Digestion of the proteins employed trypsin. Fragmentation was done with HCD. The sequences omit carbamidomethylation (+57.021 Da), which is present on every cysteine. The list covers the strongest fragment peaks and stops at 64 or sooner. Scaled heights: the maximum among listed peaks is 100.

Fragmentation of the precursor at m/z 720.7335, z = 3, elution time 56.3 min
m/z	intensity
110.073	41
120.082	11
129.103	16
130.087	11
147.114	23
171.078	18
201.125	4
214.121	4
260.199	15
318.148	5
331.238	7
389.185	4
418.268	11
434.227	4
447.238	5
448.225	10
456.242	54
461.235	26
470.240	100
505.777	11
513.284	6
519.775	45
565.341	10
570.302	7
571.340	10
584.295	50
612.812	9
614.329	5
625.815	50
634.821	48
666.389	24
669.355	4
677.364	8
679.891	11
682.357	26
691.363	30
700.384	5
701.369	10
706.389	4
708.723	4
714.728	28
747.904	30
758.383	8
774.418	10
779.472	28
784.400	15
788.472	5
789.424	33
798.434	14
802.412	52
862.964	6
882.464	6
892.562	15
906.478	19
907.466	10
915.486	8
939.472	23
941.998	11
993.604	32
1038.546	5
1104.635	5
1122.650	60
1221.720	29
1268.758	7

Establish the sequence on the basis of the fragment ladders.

At charge 3+, a precursor m/z of 720.7335 gives a neutral mass of 2159.179 Da.

y ladder as read from the C-terminus, with water plus a proton (19.018) as the base:
y1 147.114: +128.096 = K
y2 260.199: +113.085 = L/I
y3 331.238: +71.039 = A
y4 418.268: +87.030 = S
y5 565.341: +147.073 = F
y6 666.389: +101.048 = T
y7 779.472: +113.083 = L/I
y8 892.562: +113.090 = L/I
y9 993.604: +101.042 = T
y10 1122.650: +129.046 = E
y11 1221.720: +99.070 = V
Remainder from the last y ion to MH+: 938.47 = a gap that this step does not resolve

Starting from a proton (1.007), the b series reads from the N-terminus:
b(n) 513.284: +512.277 = a gap that this step does not resolve
b(n) 614.329: +101.045 = T
b(n) 701.369: +87.040 = S
b(n) 802.412: +101.043 = T
b(n) 939.472: +137.060 = H
b(n) 1038.546: +99.074 = V

Partial sequence: <512.277>TSTHVETLLTFSALK. L = Leu or Ile.

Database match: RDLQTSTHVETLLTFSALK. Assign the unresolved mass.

RDLQ accounts for the 512.277 gap (calc. 512.271).
Whole peptide: calculated 2159.159 Da, measured 2159.179.

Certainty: 0.99
Labelled peaks: 147.114 [y1]; 260.199 [y2]; 331.238 [y3]; 418.268 [y4]; 565.341 [y5]; 666.389 [y6]; 779.472 [y7]; 892.562 [y8]; 993.604 [y9]; 1122.650 [y10]; 1221.720 [y11]; 679.891 [y12++]; 513.284 [b4]; 614.329 [b5]; 701.369 [b6]; 802.412 [b7]; 939.472 [b8]; 470.240 [b8++]; 1038.546 [b9]; 519.775 [b9++]; 584.295 [b10++]; 634.821 [b11++]; 691.363 [b12++]; 747.904 [b13++]; 798.434 [b14++]; 915.486 [b16++]; 129.103 [y1-H2O]; 130.087 [y1-NH3]; 201.125 [y4-NH3++]; 1104.635 [y10-H2O]; 784.400 [b7-H2O]; 461.235 [b8-H2O++]; 625.815 [b11-H2O++]; 682.357 [b12-H2O++]; 789.424 [b14-H2O++]; 862.964 [b15-H2O++]; 906.478 [b16-H2O++]; 941.998 [b17-H2O++]; 774.418 [a7]; 714.728 [p-H2O+++]; 110.073 [Imm-H]; 120.082 [Imm-F]